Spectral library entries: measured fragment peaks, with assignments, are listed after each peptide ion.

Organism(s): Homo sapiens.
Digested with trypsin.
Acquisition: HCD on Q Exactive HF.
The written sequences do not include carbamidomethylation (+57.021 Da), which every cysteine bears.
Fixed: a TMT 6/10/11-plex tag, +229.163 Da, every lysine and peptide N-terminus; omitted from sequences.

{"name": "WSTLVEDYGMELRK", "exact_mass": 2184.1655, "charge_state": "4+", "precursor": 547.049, "masses": [110.072, 115.087, 120.081, 132.102, 136.076, 143.082, 159.092, 173.150, 176.160, 187.087, 188.160, 203.139, 230.170, 230.176, 242.150, 248.181, 251.103, 301.207, 318.234, 323.234, 333.695, 356.206, 376.276, 384.297, 386.296, 388.255, 412.748, 414.291, 416.249, 425.756, 431.318, 432.285, 447.313, 481.786, 485.270, 497.380, 503.281, 518.311, 527.376, 530.313, 560.304, 563.319, 572.329, 576.335, 586.319, 588.814, 590.339, 591.341, 594.382, 604.329, 620.832, 628.435, 640.459, 676.348, 685.353, 689.420, 699.402, 717.413, 748.423, 749.425, 757.477, 759.411, 776.416, 777.420], "heights": [9, 11, 32, 11, 35, 11, 34, 7, 7, 6, 7, 9, 100, 9, 11, 8, 10, 16, 9, 13, 10, 7, 64, 12, 7, 9, 6, 24, 19, 7, 8, 6, 14, 23, 7, 8, 27, 8, 24, 8, 10, 40, 10, 15, 34, 7, 23, 26, 9, 55, 16, 7, 7, 8, 22, 10, 10, 35, 7, 11, 8, 8, 10, 21], "annotation": ["", "", "", "", "immonium Y", "", "immonium W", "", "", "", "", "", "cleaved tag", "", "", "", "", "", "", "y3++", "", "", "y1", "", "", "a1", "", "", "b1", "", "", "", "", "y6++", "b2-H2O", "", "b2", "", "", "", "", "y7++", "", "a3", "b3-H2O", "", "", "", "", "b3", "y8++", "y3-NH3", "", "y9-H2O++", "y9++", "a4", "b4-H2O", "b4", "", "", "y4-NH3", "", "", ""]}
How sure: confident

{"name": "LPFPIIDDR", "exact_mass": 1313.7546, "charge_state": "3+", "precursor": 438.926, "masses": [112.087, 113.071, 115.087, 116.071, 120.081, 142.086, 158.056, 158.093, 158.118, 170.081, 173.150, 175.119, 175.156, 176.160, 176.166, 183.149, 185.056, 186.153, 188.160, 199.181, 201.123, 203.066, 206.660, 211.144, 212.103, 217.134, 220.657, 229.118, 229.167, 229.186, 230.170, 230.177, 231.061, 231.098, 241.178, 255.109, 255.170, 256.093, 270.148, 272.135, 273.119, 283.165, 290.146, 314.256, 315.259, 323.217, 327.259, 342.251, 343.254, 370.136, 376.276, 384.297, 388.147, 396.318, 405.173, 481.349, 501.231, 518.257, 559.381, 586.372, 587.376, 594.433, 631.341, 728.394], "heights": [3, 1, 3, 5, 6, 46, 4, 9, 2, 13, 4, 46, 1, 2, 2, 20, 1, 1, 1, 3, 1, 1, 1, 7, 1, 2, 2, 2, 1, 1, 35, 9, 2, 1, 4, 2, 19, 1, 1, 1, 11, 8, 65, 2, 24, 2, 2, 5, 100, 2, 2, 11, 4, 4, 8, 36, 3, 20, 23, 2, 57, 1, 11, 11], "annotation": ["immonium R-NH3", "", "", "", "immonium F", "", "", "y1-NH3", "", "", "", "y1", "", "", "", "internal PI-CO", "", "", "", "", "internal ID-CO", "internal DD-CO", "", "internal PI", "", "", "", "internal ID", "", "", "cleaved tag", "", "internal DD", "", "", "", "", "", "", "y2-H2O", "y2-NH3", "", "y2", "", "a1", "", "", "", "b1", "", "", "", "y3-NH3", "", "y3", "", "y4-NH3", "y4", "a3", "", "b3", "", "y5", "y6"]}
How sure: confident

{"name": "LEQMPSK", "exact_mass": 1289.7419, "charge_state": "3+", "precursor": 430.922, "masses": [110.072, 116.071, 118.072, 155.126, 157.097, 167.082, 173.150, 175.119, 176.160, 185.092, 186.153, 188.160, 195.076, 208.140, 208.146, 222.157, 229.167, 230.170, 230.176, 240.098, 241.082, 247.197, 248.181, 280.684, 304.372, 315.259, 331.254, 342.251, 342.270, 343.254, 359.249, 360.280, 375.273, 376.276, 406.242, 433.297, 443.281, 444.302, 445.298, 458.282, 462.304, 463.307, 471.295, 471.313, 472.297, 473.293, 473.328, 488.320, 489.323, 512.339, 542.350, 559.358, 560.361, 571.358, 572.361, 583.329, 599.352, 600.355, 626.371, 702.438, 703.401, 705.449, 731.395], "heights": [2, 2, 1, 1, 4, 2, 5, 3, 2, 2, 3, 2, 1, 1, 8, 2, 2, 61, 3, 2, 2, 1, 2, 8, 1, 18, 2, 1, 1, 39, 2, 1, 1, 36, 3, 2, 2, 20, 2, 1, 2, 66, 4, 4, 100, 15, 1, 2, 43, 1, 5, 2, 59, 1, 34, 2, 2, 69, 3, 1, 3, 1, 3], "annotation": ["", "", "", "", "internal PS-CO", "internal PS-H2O", "", "", "", "internal PS", "", "", "", "", "", "", "", "cleaved tag", "", "", "", "", "", "y3++", "", "a1", "", "", "", "b1", "y1-NH3", "", "", "y1", "", "", "", "a2", "y2-H2O", "", "", "y2", "", "", "b2", "", "", "", "", "", "y3-H2O", "", "y3", "", "a3", "b3-NH3", "", "b3", "", "", "a4", "", "b4"]}
How sure: confident

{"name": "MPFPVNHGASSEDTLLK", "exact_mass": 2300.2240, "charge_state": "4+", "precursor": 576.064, "masses": [110.072, 120.081, 133.043, 136.076, 167.104, 171.076, 173.150, 178.065, 185.127, 187.144, 195.088, 199.071, 230.170, 230.177, 248.181, 248.187, 252.109, 272.172, 311.171, 314.172, 315.266, 333.215, 343.261, 361.210, 376.276, 384.296, 403.233, 434.712, 447.674, 457.303, 458.264, 474.301, 489.360, 497.380, 506.324, 526.781, 546.779, 554.357, 555.292, 587.385, 590.811, 602.315, 602.444, 605.332, 619.407, 625.321, 626.423, 634.326, 639.445, 659.832, 667.440, 731.357, 733.360, 748.450, 773.457, 780.524, 786.452, 799.877, 801.453, 808.423, 819.487, 915.496, 946.484, 992.544], "heights": [66, 22, 10, 7, 6, 4, 4, 5, 15, 5, 4, 5, 56, 30, 28, 13, 5, 5, 6, 4, 5, 14, 6, 36, 100, 30, 7, 5, 6, 27, 4, 6, 93, 15, 7, 9, 5, 5, 23, 6, 11, 11, 10, 37, 6, 6, 9, 5, 11, 5, 35, 10, 4, 11, 9, 7, 8, 8, 13, 6, 7, 30, 5, 23], "annotation": ["immonium H", "immonium F", "", "", "", "", "", "", "", "", "internal HG", "", "cleaved tag", "", "", "", "internal NH", "", "internal PVN", "", "", "a1", "", "b1", "y1", "", "", "", "", "", "b2", "", "y2", "", "", "b7++", "b8-NH3++", "", "b8++", "", "b9++", "", "y3", "b3", "", "b10-H2O++", "", "b10++", "", "", "", "", "b12-H2O++", "", "a5", "", "", "b13++", "b5", "", "", "b6", "", ""]}
How sure: confident